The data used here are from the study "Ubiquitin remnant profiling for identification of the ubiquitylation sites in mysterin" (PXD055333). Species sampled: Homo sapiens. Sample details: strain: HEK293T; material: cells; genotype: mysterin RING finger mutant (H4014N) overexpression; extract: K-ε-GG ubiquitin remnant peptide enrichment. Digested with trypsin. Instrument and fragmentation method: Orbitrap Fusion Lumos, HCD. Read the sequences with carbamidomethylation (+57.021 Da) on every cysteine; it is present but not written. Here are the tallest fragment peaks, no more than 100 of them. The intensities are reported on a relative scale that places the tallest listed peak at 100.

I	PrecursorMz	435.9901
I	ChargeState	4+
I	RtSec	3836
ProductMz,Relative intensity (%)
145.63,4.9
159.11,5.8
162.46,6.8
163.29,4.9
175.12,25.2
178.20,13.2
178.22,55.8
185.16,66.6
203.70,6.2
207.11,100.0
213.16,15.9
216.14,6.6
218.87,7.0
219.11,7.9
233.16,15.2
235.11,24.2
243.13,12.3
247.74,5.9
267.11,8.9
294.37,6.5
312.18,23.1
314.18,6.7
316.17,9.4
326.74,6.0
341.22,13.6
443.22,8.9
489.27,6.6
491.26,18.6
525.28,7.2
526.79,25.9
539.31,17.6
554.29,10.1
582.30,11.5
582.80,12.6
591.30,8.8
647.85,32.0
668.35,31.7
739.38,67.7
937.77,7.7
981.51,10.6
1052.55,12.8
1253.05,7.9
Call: LVSFLEAK(gg)AENLHR (99%)
Molecular formula: C77H125N23O23 | Calculated monoisotopic mass: 1739.9319 Da | Intensity explained: 70% | Neutral mass: 1739.931 Da
What each peak is:
207.11	int(SF-CO)
739.38	y6
185.16	a2
647.85	y10^2
668.35	y5
526.79	y8^2
175.12	y1
235.11	int(SF)
312.18	y2
491.26	y7^2
539.31	y4
213.16	b2
1052.55	y8
582.80	y9-H2O^2 M+1
243.13	int(LE)
582.30	y9-H2O^2
981.51	y7
443.22	int(EAK(gg))
591.30	y9^2
314.18	int(AK(gg))